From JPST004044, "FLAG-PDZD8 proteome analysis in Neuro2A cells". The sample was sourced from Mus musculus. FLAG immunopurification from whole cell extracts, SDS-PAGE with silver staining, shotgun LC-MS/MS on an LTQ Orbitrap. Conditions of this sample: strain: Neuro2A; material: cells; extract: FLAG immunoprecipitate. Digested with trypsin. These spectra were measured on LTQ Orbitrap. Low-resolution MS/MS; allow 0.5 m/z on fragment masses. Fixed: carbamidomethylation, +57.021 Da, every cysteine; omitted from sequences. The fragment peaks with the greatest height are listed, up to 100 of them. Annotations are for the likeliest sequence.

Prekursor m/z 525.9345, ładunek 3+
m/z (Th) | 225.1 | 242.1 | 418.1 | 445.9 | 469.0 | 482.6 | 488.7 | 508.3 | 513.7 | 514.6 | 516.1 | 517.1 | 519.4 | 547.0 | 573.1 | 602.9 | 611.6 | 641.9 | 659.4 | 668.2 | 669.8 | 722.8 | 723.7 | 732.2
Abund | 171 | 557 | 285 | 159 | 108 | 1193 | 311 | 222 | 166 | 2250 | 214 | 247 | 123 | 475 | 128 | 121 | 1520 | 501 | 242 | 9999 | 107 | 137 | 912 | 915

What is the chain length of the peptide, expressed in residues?
The peptide is 12 residues long.

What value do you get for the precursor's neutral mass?
From (m/z − 1.00728) × 3 we get 1574.782 Da.

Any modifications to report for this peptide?
No, nothing to report.

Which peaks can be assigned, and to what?
y6²⁺ = 418.1 | y8²⁺ +EE = 547.0 | y9²⁺ +E = 611.6 | y10²⁺ +L = 668.2 | y11²⁺ +Q = 732.2 | b2 +LQ = 242.1 | y11-NH3²⁺ = 723.7 | y7²⁺ or y11-H2O³⁺ = 482.6

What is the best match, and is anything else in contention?
LQLEEERQKCSR
Confidence: 0.99

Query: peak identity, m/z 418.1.
The m/z 418.1 peak is y6²⁺, meaning the last 6 residues (RQKCSR), charge 2+.

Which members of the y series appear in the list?
y6, y8, y9, y10 and y11.